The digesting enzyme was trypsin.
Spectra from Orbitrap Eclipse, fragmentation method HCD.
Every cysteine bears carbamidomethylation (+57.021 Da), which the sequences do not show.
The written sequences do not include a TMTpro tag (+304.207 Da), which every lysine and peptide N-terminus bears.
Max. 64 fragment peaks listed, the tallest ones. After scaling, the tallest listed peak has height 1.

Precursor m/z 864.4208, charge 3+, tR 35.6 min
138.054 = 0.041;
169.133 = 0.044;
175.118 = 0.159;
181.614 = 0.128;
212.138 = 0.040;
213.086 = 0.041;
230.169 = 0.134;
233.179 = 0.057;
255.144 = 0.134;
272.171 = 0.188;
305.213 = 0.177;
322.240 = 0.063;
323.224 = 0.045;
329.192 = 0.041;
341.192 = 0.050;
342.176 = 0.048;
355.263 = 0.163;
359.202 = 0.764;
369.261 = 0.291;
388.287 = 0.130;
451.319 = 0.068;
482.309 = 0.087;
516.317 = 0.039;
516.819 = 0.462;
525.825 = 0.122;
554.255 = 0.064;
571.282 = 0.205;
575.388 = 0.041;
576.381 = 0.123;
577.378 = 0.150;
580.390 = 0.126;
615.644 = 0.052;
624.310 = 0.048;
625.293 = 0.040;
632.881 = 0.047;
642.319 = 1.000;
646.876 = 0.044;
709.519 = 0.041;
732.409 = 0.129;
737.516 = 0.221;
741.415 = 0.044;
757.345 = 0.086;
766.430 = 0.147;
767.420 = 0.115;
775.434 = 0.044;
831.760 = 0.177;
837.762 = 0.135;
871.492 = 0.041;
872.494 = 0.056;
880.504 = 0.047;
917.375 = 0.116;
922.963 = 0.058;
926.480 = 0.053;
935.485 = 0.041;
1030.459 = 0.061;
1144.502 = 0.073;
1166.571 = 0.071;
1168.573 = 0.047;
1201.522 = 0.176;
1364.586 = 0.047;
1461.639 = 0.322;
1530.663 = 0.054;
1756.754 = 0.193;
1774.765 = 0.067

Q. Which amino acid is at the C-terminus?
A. R, that is, arginine.

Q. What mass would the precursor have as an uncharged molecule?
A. The value is 2590.241 Da, the product of (m/z − 1.00728) and 3.

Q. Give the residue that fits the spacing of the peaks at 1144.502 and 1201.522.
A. A residue mass of 57.021, that of glycine (G), matches the observed gap of 57.020.

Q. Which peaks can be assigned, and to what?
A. 175.118: y1, 272.171: y2, 359.202: y3, 571.282: y5, 642.319: y6, 757.345: y7, 917.375: y8, 1030.459: y9, 1144.502: y10, 1201.522: y11, 1364.586: y12, 1461.639: y13, 737.516: b1, 369.261: b1++, 482.309: b3++, 255.144: y2-NH3, 341.192: y3-H2O, 342.176: y3-NH3, 554.255: y5-NH3, 624.310: y6-H2O, 625.293: y6-NH3, 1530.663: y14-H3PO4, 1756.754: y16-H3PO4, 516.819: b4-H3PO4++, 646.876: b6-H3PO4++, 732.409: b8-H3PO4++, 926.480: b11-H3PO4++, 709.519: a1, 831.760: parent-H3PO4+++, 213.086: int(PD), 305.213: tag ion

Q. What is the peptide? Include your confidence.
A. {"KPES[Phospho]PYGNLCDAPDSPR": "99%"}

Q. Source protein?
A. A-kinase anchor protein 11 (AKAP11, Q9UKA4), residues 419 to 435.

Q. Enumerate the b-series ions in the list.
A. b1 and b3.